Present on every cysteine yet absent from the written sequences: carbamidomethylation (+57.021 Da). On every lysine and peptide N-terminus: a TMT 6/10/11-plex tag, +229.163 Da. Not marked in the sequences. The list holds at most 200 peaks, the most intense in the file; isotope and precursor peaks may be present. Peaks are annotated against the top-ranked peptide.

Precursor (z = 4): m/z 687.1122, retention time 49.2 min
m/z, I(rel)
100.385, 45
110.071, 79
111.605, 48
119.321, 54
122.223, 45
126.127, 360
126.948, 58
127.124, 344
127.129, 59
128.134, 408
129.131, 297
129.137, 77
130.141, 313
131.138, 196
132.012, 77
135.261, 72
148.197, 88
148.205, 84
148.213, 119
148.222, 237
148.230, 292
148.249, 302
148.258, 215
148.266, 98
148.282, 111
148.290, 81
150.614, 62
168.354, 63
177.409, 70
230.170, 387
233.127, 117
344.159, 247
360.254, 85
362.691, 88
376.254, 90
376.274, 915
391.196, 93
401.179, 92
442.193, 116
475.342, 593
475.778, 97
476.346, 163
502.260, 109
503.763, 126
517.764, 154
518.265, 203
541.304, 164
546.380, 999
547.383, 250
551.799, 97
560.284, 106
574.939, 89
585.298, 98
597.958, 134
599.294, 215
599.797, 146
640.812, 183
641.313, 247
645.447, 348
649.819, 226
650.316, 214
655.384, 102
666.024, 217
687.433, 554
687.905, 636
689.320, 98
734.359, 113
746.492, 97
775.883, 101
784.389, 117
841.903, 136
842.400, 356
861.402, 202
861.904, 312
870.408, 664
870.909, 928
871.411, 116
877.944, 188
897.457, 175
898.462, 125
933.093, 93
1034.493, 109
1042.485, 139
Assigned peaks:
y(1) +K 376.274
y(2) +V 475.342
y(3) +A 546.380
y(4) +V 645.447
y(5) +T 746.492
b(4) 560.284
b(7) +HTV 897.457
b(8)^2 +H 517.764
b(9)^2 +Y 599.294
b(10)^2 +T 649.819
b(13)^2 +PAT 784.389
b(14)^2 +D 841.903
b(15)^2 +G 870.408
b(10)-H2O^2 640.812
b(15)-H2O^2 861.402
int PATDG 442.193
imm(H) 110.071
tag ion 230.170
tag reporter 126.127
tag reporter 127.124
tag reporter 127.129
tag reporter 128.134
tag reporter 129.131
tag reporter 129.137
tag reporter 130.141
tag reporter 131.138
y(2) 13C 476.346
y(3) 13C 547.383
b(9)^2 13C 599.797
b(10)-H2O^2 13C 641.313
b(10)^2 13C 650.316
b(15)-H2O^2 13C 861.904
b(15)^2 13C 870.909
b(15)^2 13C2 871.411
b(7) 13C 898.462
Assignment: GDGTHTVHYTPATDGPYTVAVK
Reliability: almost certain
Could also be: n/a
Modified residues: only the fixed ones | Chemical formula: C117[13C]8H191N29[15N]2O38 | Precursor error: +0.8 ppm | Intensity explained: 60% | Cleavages seen: 13 of 21 | Protein match: Calponin-homology (CH) domain-containing protein (FLNC, A0ABI7X0H7) | Protein positions: 1519-1540 | Protein's organism: Felis catus | Measured neutral mass: 2744.420 Da

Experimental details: Source organism: Felis catus. The sample: material: kidney medulla. Protease: trypsin. The mass spectrometer was Orbitrap Fusion Lumos.